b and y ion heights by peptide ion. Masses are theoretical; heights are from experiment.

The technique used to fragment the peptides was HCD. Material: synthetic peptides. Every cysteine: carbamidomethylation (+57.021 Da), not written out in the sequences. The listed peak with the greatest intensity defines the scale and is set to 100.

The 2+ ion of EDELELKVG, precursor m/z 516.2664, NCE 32
175.108 38 y(2)
245.077 51 b(2)
303.203 100 y(3)
374.119 49 b(3)
416.287 81 y(4)
487.203 19 b(4)
545.329 68 y(5)
616.246 15 b(5)
658.413 32 y(6)
787.456 22 y(7)

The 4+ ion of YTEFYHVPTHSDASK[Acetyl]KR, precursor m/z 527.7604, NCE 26
175.119 2 y(1)
265.118 17 b(2)
316.198 9 y(5)++
390.207 10 y(10)+++
417.227 4 y(7)++
421.179 9 b(6)++
468.916 7 y(12)+++
470.714 4 b(7)++
473.319 1 y(3)
485.757 7 y(8)++
523.271 26 y(13)+++
536.281 2 y(9)++
572.294 24 y(14)+++
584.807 68 y(10)++
615.308 93 y(15)+++
631.389 5 y(5)
634.341 15 y(11)++
648.990 100 y(16)+++
702.871 9 y(12)++
739.323 2 b(12)++
746.416 2 y(6)
784.402 6 y(13)++
833.448 7 y(7)
841.352 6 b(6)
857.937 5 y(14)++
1168.607 3 y(10)

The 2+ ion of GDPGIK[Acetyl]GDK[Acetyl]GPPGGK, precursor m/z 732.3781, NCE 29
147.113 4 y(1)
261.156 1 y(3)
327.130 5 b(4)
358.208 4 y(4)
440.214 8 b(5)
455.261 9 y(5)
512.283 9 y(6)
512.775 4 y(10)++
569.317 3 y(11)++
597.828 1 y(12)++
610.320 11 b(6)
646.354 100 y(13)++
667.341 1 b(7)
682.388 6 y(7)
797.415 2 y(8)
854.437 22 y(9)
1009.495 1 b(10)
1024.542 24 y(10)
1194.648 5 y(12)

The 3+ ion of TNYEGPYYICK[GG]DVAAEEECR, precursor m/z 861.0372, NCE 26
175.119 3 y(1)
216.098 64 b(2)
335.150 10 y(2)
379.161 25 b(3)
464.192 12 y(3)
508.204 14 b(4)
565.225 5 b(5)
593.235 20 y(4)
660.796 4 y(10)++
722.277 22 y(5)
740.811 19 y(11)++
793.315 48 y(6)
797.353 8 y(12)++
864.352 100 y(7)
878.885 17 y(13)++
960.417 4 y(14)++
963.420 17 y(8)
1008.943 44 y(15)++
1037.454 89 y(16)++
1078.447 27 y(9)
1101.489 5 b(9)
1101.975 28 y(17)++
1183.507 41 y(18)++
1240.528 7 y(19)++
1320.585 9 y(10)
1480.615 21 y(11)
1593.700 11 y(12)

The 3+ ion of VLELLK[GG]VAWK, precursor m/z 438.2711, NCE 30
147.113 55 y(1)
213.160 77 b(2)
333.192 78 y(2)
342.202 42 b(3)
373.221 10 y(5)++
404.229 87 y(3)
429.763 27 y(6)++
455.286 21 b(4)
486.305 21 y(7)++
503.298 100 y(4)
607.369 8 y(9)++
745.436 70 y(5)
858.520 60 y(6)
971.604 31 y(7)
1100.646 9 y(8)

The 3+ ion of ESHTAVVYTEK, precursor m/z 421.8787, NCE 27
147.113 14 y(1)
263.616 2 b(5)++
270.637 10 y(4)++
276.155 16 y(2)
313.151 1 b(6)++
320.171 5 y(5)++
354.141 3 b(3)
377.203 41 y(3)
455.188 5 b(4)
524.277 1 y(9)++
526.226 25 b(5)
540.266 100 y(4)
567.793 2 y(10)++
625.294 37 b(6)
639.335 38 y(5)
724.362 6 b(7)
738.403 3 y(6)

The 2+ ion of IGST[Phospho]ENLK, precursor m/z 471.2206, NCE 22
147.113 34 y(1)
171.113 22 b(2)
258.145 5 b(3)
260.197 3 y(2)
374.240 5 y(3)
386.168 6 y(6)++
414.679 4 y(7)++
439.159 5 b(4)
503.282 15 y(4)
568.201 4 b(5)
682.244 4 b(6)
771.328 24 y(6)
828.350 100 y(7)

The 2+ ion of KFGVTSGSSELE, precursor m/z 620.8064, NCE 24
148.060 56 y(1)
261.145 56 y(2)
276.171 2 b(2)
390.187 2 y(3)
432.261 12 b(4)
490.738 23 b(10)++
547.280 18 b(11)++
620.340 13 b(6)
677.362 2 b(7)
708.305 4 y(7)
764.394 8 b(8)
809.352 8 y(8)
851.426 9 b(9)
965.442 4 y(10)
980.468 100 b(10)
1093.552 43 b(11)